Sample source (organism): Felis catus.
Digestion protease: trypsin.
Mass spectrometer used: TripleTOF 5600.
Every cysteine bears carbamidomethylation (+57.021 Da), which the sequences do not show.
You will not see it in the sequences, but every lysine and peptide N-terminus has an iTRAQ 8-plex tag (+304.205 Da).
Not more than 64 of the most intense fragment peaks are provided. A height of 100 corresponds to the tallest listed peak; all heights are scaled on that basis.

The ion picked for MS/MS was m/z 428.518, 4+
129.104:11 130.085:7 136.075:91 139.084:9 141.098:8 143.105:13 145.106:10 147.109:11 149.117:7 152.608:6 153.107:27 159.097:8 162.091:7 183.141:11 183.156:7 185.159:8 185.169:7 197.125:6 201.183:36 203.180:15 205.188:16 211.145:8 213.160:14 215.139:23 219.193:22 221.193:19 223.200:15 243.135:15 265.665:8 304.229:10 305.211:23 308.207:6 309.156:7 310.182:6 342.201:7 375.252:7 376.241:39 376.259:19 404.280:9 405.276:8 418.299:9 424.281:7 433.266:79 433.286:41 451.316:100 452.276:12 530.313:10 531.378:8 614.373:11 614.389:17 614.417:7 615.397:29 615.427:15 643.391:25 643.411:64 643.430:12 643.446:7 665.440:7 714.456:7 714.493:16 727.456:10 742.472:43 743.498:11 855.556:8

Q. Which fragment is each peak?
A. 451.316: y(1) +K, 614.389: y(2) +Y, 727.456: y(3) +L, 376.241: b(1) +A, 433.266: b(2) +G, 530.313: b(3) +P, 643.411: b(4) +I, 742.472: b(5) +V, 855.556: b(6) +I, 405.276: a(2), 342.201: internal-VIE, 136.075: Imm-Y, 305.211: whole tag

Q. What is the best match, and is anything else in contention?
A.
* AGPIVIELYK (confidence 0.99)